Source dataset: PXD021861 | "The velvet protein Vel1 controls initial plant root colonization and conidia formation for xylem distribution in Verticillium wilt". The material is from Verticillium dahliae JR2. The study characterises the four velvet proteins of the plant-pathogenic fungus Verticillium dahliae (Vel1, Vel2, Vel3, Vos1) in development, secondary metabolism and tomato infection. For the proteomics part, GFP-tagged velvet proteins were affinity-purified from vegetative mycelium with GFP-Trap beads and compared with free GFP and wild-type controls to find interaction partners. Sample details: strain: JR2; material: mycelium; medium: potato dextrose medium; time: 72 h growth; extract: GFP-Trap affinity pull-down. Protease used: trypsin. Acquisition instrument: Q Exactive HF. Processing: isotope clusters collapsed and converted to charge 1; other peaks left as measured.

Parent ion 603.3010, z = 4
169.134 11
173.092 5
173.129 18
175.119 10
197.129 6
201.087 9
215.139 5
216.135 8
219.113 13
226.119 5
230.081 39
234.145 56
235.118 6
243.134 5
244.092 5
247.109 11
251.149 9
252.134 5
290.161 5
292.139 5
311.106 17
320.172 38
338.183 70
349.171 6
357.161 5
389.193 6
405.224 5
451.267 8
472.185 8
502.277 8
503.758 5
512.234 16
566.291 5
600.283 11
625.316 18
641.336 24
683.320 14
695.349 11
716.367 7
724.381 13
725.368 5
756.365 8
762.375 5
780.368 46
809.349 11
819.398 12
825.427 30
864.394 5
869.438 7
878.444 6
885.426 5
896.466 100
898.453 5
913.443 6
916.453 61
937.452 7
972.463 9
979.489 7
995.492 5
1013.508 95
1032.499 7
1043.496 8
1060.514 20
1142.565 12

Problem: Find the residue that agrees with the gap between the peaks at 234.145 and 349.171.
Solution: The observed gap, 115.026, agrees with the residue mass of aspartate (D), 115.027.

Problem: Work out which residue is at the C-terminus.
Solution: That is lysine (K).

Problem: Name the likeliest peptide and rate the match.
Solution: SLHPVC[Carbamidomethyl]DKIEAFPPGHIYDSK (very high)

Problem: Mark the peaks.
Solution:
169.134: int(PV-CO)
173.092: int(EA-CO)
173.129: a2+
197.129: int(PV)
201.087: int(EA)
215.139: int(IE-CO)
216.135: y2-H2O+
219.113: int(AF)
234.145: y2+
235.118: int(HP)
243.134: int(IE)
251.149: int(LH)
252.134: int(PPG)
292.139: int(PGH)
320.172: b3-H2O+
338.183: b3+
349.171: y3+
357.161: int(PVC[Carbamidomethyl])
389.193: int(PPGH)
405.224: int(PGHI)
472.185: int(PVC[Carbamidomethyl]D)
502.277: int(PPGHI)
512.234: y4+
600.283: int(PVC[Carbamidomethyl]DK)
625.316: y5+
762.375: y6+
809.349: b7+
819.398: y7+
898.453: y8-H2O+
916.453: y8+
937.452: b8+
979.489: y17-H2O++
995.492: y9-H2O+
1013.508: y9+
1142.565: y10-H2O+

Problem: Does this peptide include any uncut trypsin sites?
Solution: 1 left uncut: after K8.

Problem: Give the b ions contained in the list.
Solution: b3, b7 and b8.

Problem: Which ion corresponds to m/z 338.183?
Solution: What appears at m/z 338.183 is b3+, namely the first 3 residues (SLH), charge 1+.